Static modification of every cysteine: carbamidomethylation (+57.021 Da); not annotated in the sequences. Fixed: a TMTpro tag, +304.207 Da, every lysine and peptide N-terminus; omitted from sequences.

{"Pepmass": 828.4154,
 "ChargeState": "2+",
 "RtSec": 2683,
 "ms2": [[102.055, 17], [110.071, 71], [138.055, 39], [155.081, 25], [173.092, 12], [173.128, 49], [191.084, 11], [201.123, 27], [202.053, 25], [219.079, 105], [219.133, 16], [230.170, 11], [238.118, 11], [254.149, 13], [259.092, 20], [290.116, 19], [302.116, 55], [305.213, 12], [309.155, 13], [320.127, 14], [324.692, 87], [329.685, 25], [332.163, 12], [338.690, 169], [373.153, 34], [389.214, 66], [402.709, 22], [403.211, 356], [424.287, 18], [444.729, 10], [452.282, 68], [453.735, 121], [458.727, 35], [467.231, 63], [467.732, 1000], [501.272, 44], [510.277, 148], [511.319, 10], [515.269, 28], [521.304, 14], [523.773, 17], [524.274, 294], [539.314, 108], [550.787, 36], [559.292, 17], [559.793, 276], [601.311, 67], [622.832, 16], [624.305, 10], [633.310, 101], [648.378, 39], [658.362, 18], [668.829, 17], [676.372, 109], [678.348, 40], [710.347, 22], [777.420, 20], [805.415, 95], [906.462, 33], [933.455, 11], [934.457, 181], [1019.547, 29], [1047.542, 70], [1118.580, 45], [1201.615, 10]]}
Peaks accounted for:
y2: 219.133
b1: 452.282
b2: 539.314
b3: 676.372
b4: 805.415
b5: 934.457
b6: 1047.542
b6++: 524.274
b7: 1118.580
b7++: 559.793
b8++: 633.310
b9++: 668.829
y1-H2O: 102.055
y2-H2O: 201.123
b2-H2O: 521.304
b3-H2O: 658.362
b6-H2O++: 515.269
b7-H2O++: 550.787
b8-CH4SO: 1201.615
b8-H2O++: 624.305
b10-H2O++: 710.347
a1: 424.287
a2: 511.319
a3: 648.378
a4: 777.420
a5: 906.462
a6: 1019.547
internal AM(+15.99)A: 290.116
internal M(+15.99)AT-H2O: 302.116
internal M(+15.99)AT: 320.127
internal IAM(+15.99): 332.163
imm H: 110.071
tag ion: 305.213
Ranking: {"FSHEEIAM(+15.99)ATVT": "99%"}
Molecular formula: C66[13C]7H115N15[15N]2O24S
Theoretical neutral mass: 1654.8197 Da
Mass error: -2.1 ppm
Intensity explained: 41%
Bonds covered: 10 of 11
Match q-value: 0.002
Protein: Fructose-bisphosphate aldolase A (ALDOA, P04075)
Protein positions: 244-255
Termini: one end was not made by the enzyme
Residues the ladder does not order: V11-T12

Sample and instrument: Source species: Homo sapiens. PC3 cells treated with gemfibrozil or DMSO, heat-challenged at several temperatures, soluble proteins digested, TMT16 labelled and pooled per temperature, fractionated offline, analysed on a Q Exactive. Recorded for this sample: strain: PC3; fraction: 5. The protein sample was treated with trypsin for digestion. Mass spectrometer Q Exactive, fragmentation HCD.